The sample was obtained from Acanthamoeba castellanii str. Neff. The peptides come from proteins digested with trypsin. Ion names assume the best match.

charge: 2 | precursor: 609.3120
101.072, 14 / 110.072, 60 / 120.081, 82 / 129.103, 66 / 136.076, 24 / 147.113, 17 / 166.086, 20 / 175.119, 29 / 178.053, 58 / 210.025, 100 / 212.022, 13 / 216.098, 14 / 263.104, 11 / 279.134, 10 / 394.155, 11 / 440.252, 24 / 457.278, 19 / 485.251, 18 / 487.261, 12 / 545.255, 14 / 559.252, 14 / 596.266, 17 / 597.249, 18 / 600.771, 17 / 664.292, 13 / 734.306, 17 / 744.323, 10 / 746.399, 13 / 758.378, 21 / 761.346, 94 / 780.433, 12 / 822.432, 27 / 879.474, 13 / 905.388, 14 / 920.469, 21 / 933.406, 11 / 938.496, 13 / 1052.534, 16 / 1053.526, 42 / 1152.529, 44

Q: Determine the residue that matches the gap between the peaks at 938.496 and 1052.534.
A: That is a gap of 114.038, so it matches asparagine (N) (residue mass 114.043).

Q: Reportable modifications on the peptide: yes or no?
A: Modifications to report: none.

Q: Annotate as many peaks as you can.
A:
| m/z | ion |
|---|---|
| 101.072 | Imm-Q |
| 120.081 | Imm-F |
| 166.086 | y1 |
| 263.104 | y2-NH3 |
| 440.252 | b4-NH3 |
| 457.278 | b4 |
| 596.266 | int. PPEGTN |
| 664.292 | y6 |
| 744.323 | y7-NH3 |
| 761.346 | y7 |
| 780.433 | b7 |
| 938.496 | b9 |
| 1052.534 | b10 |

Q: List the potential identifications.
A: KLSQPPEGTNF
P(correct): 0.99